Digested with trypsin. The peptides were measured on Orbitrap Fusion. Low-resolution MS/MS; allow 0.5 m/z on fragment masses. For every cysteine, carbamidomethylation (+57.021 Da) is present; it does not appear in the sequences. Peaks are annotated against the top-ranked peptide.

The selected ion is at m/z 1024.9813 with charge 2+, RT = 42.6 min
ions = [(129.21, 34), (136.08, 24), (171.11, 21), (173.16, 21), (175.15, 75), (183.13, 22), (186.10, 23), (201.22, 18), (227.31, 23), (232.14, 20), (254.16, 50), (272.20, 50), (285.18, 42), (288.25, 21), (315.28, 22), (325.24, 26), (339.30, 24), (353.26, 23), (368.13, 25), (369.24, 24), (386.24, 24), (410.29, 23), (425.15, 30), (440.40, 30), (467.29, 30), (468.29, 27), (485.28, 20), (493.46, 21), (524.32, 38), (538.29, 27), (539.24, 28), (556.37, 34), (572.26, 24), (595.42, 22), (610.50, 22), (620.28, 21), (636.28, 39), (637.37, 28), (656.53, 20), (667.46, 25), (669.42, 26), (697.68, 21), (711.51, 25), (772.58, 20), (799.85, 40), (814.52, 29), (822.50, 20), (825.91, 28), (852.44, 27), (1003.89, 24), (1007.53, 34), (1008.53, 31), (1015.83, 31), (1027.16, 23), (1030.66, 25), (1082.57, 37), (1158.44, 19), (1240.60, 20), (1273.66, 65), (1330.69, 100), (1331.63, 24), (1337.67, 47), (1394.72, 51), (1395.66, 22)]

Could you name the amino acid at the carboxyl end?
It is arginine (R).

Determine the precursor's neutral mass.
Evaluating 2 × (m/z − 1.00728) gives 2047.948 Da.

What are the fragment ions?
{"y(1)+ +R": 175.15, "y(5)+": 636.28, "y(7)+ +TD": 852.44, "y(9)+ +TE": 1082.57, "y(11)+ +GT": 1240.60, "y(12)+ +P": 1337.67, "y(12)++": 669.42, "y(13)+ +G": 1394.72, "b(2)+ +GI": 171.11, "b(3)+ +T": 272.20, "b(5)+ +VN": 485.28, "b(6)+ +A": 556.37, "b(3)-H2O+": 254.16, "b(4)-H2O+": 353.26, "b(5)-H2O+": 467.29, "b(6)-H2O+": 538.29, "b(6)-NH3+": 539.24, "parent-H2O++": 1015.83, "y(13)+ isotope": 1395.66}

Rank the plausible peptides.
#1 GITVNAVGPGTTETDM(+15.99)NAER [99%]

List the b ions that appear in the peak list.
b2, b3, b5 and b6.

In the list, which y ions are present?
y1, y5, y7, y9, y11, y12 and y13.

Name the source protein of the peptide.
3-ketoacyl-ACP/CoA redutase (MSMEG_2029, A0QU03), residues 181 to 200.

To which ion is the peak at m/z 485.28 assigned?
The peak at m/z 485.28 belongs to b(5)+, i.e. the first 5 residues (GITVN), charge 1+.